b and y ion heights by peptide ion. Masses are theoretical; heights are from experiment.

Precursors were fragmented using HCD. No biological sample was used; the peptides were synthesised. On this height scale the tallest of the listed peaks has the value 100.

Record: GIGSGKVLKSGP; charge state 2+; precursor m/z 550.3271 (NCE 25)
465.274(100) y10^2,
492.795(31) b11^2,
929.541(31) y10,
116.071(28) y1,
260.124(25) y3,
173.092(24) y2,
600.372(24) y6,
171.113(20) b2,
712.435(19) b8,
840.530(19) b9,
501.303(18) y5,
388.219(17) y4,
436.764(17) y9^2,
599.351(17) b7,
464.285(12) b10^2,
785.488(12) y8,
500.283(10) b6,
521.816(10) y11^2,
984.584(10) b11,
315.166(9) b4,
927.562(9) b10,
228.134(6) b3,
728.466(5) y7,
372.188(4) b5,
872.520(4) y9,
393.248(3) y8^2,
420.769(2) b9^2

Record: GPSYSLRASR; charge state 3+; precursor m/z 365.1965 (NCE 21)
470.254(100) y8^2,
426.738(13) y7^2,
155.081(8) b2,
345.206(7) y6^2,
518.780(3) y9^2,
242.114(2) b3

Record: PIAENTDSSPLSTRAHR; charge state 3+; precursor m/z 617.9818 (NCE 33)
821.401(100) y15^2,
556.302(35) y10^2,
785.882(25) y14^2,
721.361(24) y13^2,
211.144(22) b2,
877.943(20) y16^2,
175.119(14) y1,
664.339(12) y12^2,
282.181(9) b3,
613.815(9) y11^2,
411.224(4) b4,
469.270(4) y8^2,
512.786(3) y9^2,
383.215(2) y3

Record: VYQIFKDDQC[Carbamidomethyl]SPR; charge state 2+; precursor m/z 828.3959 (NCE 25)
391.198(100) b3,
1152.510(99) y9,
697.330(82) y11^2,
1005.442(62) y8,
877.347(61) y7,
1265.594(42) y10,
647.293(41) y5,
778.862(37) y12^2,
504.282(30) b4,
762.320(27) y6,
633.301(25) y10^2,
1009.499(22) b8,
651.350(18) b5,
894.472(17) b7,
263.139(14) b2,
1393.653(13) y11,
272.172(10) y2,
576.759(9) y9^2,
359.204(8) y3,
519.234(8) y4,
503.225(6) y8^2,
175.119(5) y1,
1384.620(4) b11

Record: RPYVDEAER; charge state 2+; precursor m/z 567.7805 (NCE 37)
175.119(100) y1,
978.453(87) y8,
504.241(75) y4,
631.320(67) b5,
760.362(36) b6,
375.199(35) y3,
960.442(29) b8,
881.400(28) y7,
718.337(23) y6,
831.400(21) b7,
489.730(16) y8^2,
619.268(15) y5,
516.293(10) b4,
254.161(9) b2,
417.224(5) b3,
304.162(3) y2,
380.685(2) b6^2